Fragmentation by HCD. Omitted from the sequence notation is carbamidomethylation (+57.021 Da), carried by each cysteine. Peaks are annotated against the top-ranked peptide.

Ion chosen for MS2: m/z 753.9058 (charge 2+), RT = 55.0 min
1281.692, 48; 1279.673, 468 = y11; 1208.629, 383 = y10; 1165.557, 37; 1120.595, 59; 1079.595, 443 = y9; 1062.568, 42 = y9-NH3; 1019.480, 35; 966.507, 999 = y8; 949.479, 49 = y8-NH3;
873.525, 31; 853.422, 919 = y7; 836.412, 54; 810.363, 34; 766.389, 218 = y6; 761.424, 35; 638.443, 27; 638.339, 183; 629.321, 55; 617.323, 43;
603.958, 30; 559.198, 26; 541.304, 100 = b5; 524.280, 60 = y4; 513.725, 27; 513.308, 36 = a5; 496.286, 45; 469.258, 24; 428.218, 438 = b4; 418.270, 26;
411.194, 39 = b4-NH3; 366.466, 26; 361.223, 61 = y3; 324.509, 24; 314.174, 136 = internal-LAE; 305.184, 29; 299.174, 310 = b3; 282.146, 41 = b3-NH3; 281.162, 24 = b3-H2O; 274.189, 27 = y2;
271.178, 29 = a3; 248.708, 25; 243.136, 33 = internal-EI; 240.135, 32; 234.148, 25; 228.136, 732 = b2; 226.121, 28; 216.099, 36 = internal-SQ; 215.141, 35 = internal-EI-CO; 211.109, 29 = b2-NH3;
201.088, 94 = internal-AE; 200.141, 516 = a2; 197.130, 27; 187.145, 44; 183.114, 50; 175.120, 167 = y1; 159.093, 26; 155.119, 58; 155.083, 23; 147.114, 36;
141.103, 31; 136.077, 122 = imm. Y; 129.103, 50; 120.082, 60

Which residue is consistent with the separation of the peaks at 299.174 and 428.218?
Peak-to-peak difference 129.044; matches glutamate (E), residue mass 129.043.

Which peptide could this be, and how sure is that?
NLAEILSQNYSVR
Reliability: 0.99

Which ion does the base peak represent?
Peak at m/z 966.507, assigned y8: the last 8 residues (LSQNYSVR), charge 1+.

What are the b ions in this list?
b2, b3, b4 and b5.